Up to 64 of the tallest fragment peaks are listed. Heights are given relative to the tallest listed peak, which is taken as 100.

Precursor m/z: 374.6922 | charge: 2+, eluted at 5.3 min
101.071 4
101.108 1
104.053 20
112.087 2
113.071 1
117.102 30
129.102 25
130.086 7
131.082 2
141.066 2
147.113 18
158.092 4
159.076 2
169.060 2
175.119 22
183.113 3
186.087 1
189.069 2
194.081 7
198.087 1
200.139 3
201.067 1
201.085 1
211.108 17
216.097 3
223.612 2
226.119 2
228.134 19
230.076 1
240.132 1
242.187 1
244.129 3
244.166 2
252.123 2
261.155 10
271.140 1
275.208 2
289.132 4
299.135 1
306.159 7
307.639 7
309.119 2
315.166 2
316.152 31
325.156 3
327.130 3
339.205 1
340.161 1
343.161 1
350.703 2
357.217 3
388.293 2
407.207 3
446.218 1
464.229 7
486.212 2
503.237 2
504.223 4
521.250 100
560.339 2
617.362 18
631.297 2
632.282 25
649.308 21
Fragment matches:
- 101.071: imm Q
- 104.053: imm M
- 112.087: imm R-NH3
- 131.082: GT-CO internal
- 141.066: GT-H2O internal
- 158.092: y1-NH3
- 159.076: GT internal
- 175.119: y1
- 186.087: QG internal
- 198.087: GGT-H2O internal
- 200.139: a2
- 211.108: b2-NH3
- 216.097: GGT internal
- 223.612: y4-H2O++
- 228.134: b2
- 252.123: y5-H2O++
- 289.132: y2-NH3
- 306.159: y2
- 316.152: y6-H2O++
- 325.156: y6++
- 407.207: y3
- 446.218: y4-H2O
- 464.229: y4
- 503.237: y5-H2O
- 504.223: y5-NH3
- 521.250: y5
- 631.297: y6-H2O
- 632.282: y6-NH3
- 649.308: y6
Peptide matches:
1. VQGGTMR 0.99
Formula: C29H53N11O10S | Calculated mass: 747.3698 Da | Precursor mass error: +0.1 ppm | Share of listed intensity explained: 65% | Cleavages seen: 6 of 6 | Precursor neutral mass: 747.370 Da | Residues the ladder does not order: none

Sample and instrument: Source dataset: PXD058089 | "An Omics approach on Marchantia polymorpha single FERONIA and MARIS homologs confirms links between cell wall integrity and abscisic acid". The sample was sourced from Marchantia polymorpha. Sample conditions: run type: fraction series; material: thallus with rhizoids; pooled conditions: Tak-1, Tak-2, Mpfer-1, Mpmri-1; extract: strong cation exchange fractionation; fraction: SCX fraction 7. The proteins underwent trypsin digestion. Spectra were recorded on Q Exactive Plus using HCD fragmentation.